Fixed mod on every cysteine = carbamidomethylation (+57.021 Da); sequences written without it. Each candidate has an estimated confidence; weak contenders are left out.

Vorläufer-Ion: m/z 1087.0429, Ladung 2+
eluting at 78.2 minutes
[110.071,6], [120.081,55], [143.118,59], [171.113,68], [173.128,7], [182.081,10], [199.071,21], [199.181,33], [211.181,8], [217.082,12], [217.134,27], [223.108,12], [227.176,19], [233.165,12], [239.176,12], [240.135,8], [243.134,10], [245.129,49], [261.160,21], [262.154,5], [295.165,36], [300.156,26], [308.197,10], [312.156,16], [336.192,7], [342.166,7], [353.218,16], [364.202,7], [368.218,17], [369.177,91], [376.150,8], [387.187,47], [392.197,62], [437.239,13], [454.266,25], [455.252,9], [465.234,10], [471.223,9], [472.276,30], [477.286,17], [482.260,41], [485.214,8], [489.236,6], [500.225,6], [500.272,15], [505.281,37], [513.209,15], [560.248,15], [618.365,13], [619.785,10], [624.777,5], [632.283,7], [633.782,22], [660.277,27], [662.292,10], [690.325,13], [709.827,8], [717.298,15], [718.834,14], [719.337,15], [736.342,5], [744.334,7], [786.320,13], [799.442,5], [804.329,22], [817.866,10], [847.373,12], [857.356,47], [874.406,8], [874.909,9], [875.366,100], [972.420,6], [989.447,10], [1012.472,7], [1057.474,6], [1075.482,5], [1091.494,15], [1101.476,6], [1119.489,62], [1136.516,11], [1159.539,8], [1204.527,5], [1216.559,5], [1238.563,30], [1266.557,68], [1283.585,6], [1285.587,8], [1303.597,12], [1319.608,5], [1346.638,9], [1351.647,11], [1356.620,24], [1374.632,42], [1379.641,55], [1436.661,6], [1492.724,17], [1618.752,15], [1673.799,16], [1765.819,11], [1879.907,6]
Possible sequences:
* GLESIPYDHFGSAPFFLIY - 0.90
Monoisotopic mass: 2172.0568 Da; Explained intensity: 44%; Bond coverage: 14 of 18; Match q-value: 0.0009; Protein: Diguanylate cyclase (GQ588_12120, A0A857DJ63); Precursor neutral mass: 2172.071 Da
Fragment assignments: 182.081 (y1) | 295.165 (y2) | 799.442 (y6) | 1673.799 (y14) | 171.113 (b2) | 300.156 (b3) | 387.187 (b4) | 500.272 (b5) | 1012.472 (b9) | 1159.539 (b10) | 1216.559 (b11) | 1303.597 (b12) | 1374.632 (b13) | 736.342 (b14^2+) | 1618.752 (b15) | 1765.819 (b16) | 369.177 (b4-18) | 482.260 (b5-18) | 1285.587 (b12-18) | 1356.620 (b13-18) | 874.406 (b16-18^2+) | 143.118 (a2) | 472.276 (a5) | 1346.638 (a13) | 376.150 (PYD internal) | 392.197 (PFF internal) | 489.236 (IPYD internal) | 505.281 (PFFL internal) | 513.209 (PYDH internal) | 618.365 (PFFLI internal) | 660.277 (PYDHF internal) | 717.298 (PYDHFG internal) | 110.071 (imm(H)) | 120.081 (imm(F)) | 874.909 (b16-18^2+ iso1)

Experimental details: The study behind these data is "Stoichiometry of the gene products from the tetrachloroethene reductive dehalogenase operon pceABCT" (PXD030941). Sample organism: Dehalobacter restrictus. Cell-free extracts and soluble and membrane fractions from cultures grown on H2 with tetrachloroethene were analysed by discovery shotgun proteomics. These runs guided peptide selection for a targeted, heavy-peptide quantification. Proteins were cut into peptides with trypsin. The spectra come from Orbitrap Exploris 480, and fragmentation was by HCD.